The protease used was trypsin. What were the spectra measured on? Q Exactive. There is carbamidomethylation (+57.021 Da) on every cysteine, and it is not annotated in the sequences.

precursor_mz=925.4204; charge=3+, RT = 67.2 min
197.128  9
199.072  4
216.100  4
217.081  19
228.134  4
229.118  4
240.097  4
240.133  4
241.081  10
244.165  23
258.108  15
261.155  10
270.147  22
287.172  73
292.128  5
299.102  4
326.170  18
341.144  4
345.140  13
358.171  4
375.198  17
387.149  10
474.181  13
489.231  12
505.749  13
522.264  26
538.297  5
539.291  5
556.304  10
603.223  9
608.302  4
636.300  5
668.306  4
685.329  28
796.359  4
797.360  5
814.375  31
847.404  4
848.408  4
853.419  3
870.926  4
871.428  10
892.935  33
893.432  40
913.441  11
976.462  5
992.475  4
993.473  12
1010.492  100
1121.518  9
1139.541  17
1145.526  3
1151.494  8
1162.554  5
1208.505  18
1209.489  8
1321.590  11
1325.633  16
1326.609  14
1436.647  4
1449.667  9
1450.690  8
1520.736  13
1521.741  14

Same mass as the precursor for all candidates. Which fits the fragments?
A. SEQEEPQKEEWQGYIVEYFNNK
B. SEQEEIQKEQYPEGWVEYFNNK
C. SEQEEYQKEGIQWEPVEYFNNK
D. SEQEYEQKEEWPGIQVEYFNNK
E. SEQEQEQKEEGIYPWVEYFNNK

C, namely SEQEEYQKEGIQWEPVEYFNNK. The b and y ions that match come to 10 for A, 10 for B, 18 for C, 10 for D and 9 for E.

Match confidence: near certain
Marked peaks: [(1010.492, "y8"), (814.375, "y6"), (685.329, "y5"), (522.264, "y4"), (217.081, "b2"), (1208.505, "b10"), (326.170, "EPV internal"), (375.198, "y3"), (1139.541, "y9"), (1325.633, "y10"), (258.108, "EQ internal"), (345.140, "b3"), (505.749, "y8++"), (474.181, "b4"), (489.231, "PVEY internal"), (993.473, "y8-NH3"), (913.441, "y7"), (1321.590, "b11"), (261.155, "y2"), (387.149, "EQE internal"), (603.223, "b5"), (1121.518, "y9-H2O"), (1449.667, "b12"), (197.128, "PV internal"), (1151.494, "b9"), (636.300, "PVEYF internal"), (292.128, "YQ internal"), (992.475, "y8-H2O"), (240.097, "EQ-H2O internal"), (229.118, "VE internal"), (1436.647, "y11-NH3"), (199.072, "b2-H2O"), (668.306, "y5-NH3"), (358.171, "y3-NH3"), (796.359, "y6-H2O")]